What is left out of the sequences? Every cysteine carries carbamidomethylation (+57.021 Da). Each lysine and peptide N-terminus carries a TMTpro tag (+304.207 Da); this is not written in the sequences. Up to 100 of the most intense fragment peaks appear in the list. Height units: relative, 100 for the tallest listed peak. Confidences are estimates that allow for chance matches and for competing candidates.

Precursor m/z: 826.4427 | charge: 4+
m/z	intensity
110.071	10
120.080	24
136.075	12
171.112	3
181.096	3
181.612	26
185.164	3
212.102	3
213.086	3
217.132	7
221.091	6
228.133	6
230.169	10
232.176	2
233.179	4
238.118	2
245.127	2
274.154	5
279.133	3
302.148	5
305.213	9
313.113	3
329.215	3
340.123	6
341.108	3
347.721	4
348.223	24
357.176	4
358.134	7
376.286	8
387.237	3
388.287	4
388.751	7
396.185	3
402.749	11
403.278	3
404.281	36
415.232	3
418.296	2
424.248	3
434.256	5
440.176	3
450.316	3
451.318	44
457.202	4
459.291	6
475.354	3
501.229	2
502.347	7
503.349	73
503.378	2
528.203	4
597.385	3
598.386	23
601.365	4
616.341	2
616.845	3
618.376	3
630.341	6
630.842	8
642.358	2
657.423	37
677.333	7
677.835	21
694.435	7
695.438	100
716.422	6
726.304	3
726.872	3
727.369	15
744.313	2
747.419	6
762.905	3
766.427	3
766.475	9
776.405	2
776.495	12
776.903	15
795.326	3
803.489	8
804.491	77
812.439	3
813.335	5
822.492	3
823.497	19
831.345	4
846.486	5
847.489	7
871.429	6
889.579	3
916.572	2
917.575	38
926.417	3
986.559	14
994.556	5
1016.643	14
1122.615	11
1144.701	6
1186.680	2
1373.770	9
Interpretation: VVPGFIVQGGDPTGTGSGGESIYGAPFK 0.99
PTMs: only the fixed ones | Elemental formula: C138[13C]14H234N32[15N]4O45 | Theoretical neutral mass: 3301.7480 Da | Precursor mass error: -1.9 ppm | Explained intensity: 65% | Cleavages seen: 15 of 27 | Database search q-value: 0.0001 | Protein: Spliceosome-associated protein CWC27 homolog (CWC27, Q6UX04) | Species: Homo sapiens
Labelled peaks: 120.080 = immonium F; 136.075 = immonium Y; 213.086 = internal-DP; 217.132 = internal-PF-CO; 221.091 = internal-YG; 228.133 = internal-VQ; 245.127 = internal-PF; 302.148 = internal-PGF; 305.213 = whole tag; 348.223 = y3^2; 357.176 = internal-PTGT; 358.134 = internal-QGGD; 376.286 = a1; 404.281 = b1; 415.232 = internal-PGFI; 451.318 = y1; 475.354 = a2; 501.229 = internal-PTGTGS; 503.349 = b2; 598.386 = y2; 642.358 = internal-PGFIVQ; 657.423 = b4; 695.438 = y3; 766.475 = y4; 776.495 = a5; 804.491 = b5; 823.497 = y5; 889.579 = a6; 917.575 = b6; 986.559 = y6; 1016.643 = b7; 1144.701 = b8; 1186.680 = y8; 1373.770 = b11

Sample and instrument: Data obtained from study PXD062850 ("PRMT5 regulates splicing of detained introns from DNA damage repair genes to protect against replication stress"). The sample was obtained from Homo sapiens. Sample conditions: material: Merkel cell carcinoma cells. Digest: trypsin. Mass spectrometer Orbitrap Eclipse, fragmentation HCD.